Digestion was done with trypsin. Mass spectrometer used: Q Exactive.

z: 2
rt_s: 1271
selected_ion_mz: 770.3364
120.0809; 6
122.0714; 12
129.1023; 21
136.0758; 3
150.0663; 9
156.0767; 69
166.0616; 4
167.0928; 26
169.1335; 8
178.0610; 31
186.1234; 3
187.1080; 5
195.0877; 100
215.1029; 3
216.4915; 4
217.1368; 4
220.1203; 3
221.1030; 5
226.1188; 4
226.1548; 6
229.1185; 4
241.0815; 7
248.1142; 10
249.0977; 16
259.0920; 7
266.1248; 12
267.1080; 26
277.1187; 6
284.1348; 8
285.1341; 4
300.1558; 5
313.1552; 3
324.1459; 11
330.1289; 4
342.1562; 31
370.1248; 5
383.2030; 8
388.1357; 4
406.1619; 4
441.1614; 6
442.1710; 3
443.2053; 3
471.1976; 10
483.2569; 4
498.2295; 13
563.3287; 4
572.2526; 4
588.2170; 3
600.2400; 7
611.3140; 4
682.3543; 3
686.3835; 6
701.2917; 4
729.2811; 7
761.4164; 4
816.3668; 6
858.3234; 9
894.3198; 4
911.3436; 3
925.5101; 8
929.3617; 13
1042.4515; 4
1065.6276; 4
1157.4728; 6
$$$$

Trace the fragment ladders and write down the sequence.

The neutral mass of the precursor (m/z 770.3364, 2+) is 1538.658 Da.

y series, read from the C-terminus, starting from water plus a proton (19.018):
y1 156.0767: +137.0589 = H
y2 284.1348: +128.0581 = Q
y3 383.2030: +99.0682 = V
y4 498.2295: +115.0265 = D
y5 611.3140: +113.0845 = L/I
y6 682.3543: +71.0403 = A
Remaining mass between the last y ion and MH+: 857.31 = an unread stretch

In the b series, reading runs from the N-terminus and begins at a proton (1.007):
b2 195.0877: +194.0804 = tentatively G + H, order unknown
b3 342.1562: +147.0685 = F
b4 471.1976: +129.0414 = E
b5 600.2400: +129.0424 = E
b6 729.2811: +129.0411 = E
b7 858.3234: +129.0423 = E
b8 929.3617: +71.0383 = A
b9 1042.4515: +113.0898 = L/I
b10 1157.4728: +115.0213 = D
From the final b ion to the whole peptide (MH+ minus water): 364.18 = an unread stretch

These steps get as far as (194.0804 Da)FEEEEALDVQH, leaving the gaps open. Any L could be I.

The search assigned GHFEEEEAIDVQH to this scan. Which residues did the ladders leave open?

GH accounts for the 194.0804 gap (calc. 194.080).
The whole peptide comes to 1538.664 Da, against 1538.658 measured.

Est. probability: 0.99
Annotated peaks:
120.0809 immonium F
156.0767 y1
167.0928 a2
187.1080 internal-DV-CO
195.0877 b2
215.1029 internal-DV
229.1185 internal-ID
241.0815 internal-EE-H2O
259.0920 internal-EE
266.1248 y2-H2O
267.1080 y2-NH3
277.1187 internal-FE
284.1348 y2
285.1341 internal-HF
300.1558 internal-AID
324.1459 b3-H2O
330.1289 internal-EEA
342.1562 b3
370.1248 internal-EEE-H2O
383.2030 y3
388.1357 internal-EEE
406.1619 internal-FEE
443.2053 a4
471.1976 b4
498.2295 y4
600.2400 b5
611.3140 y5
682.3543 y6
701.2917 a6
729.2811 b6
858.3234 b7
911.3436 b8-H2O
929.3617 b8
1042.4515 b9
1157.4728 b10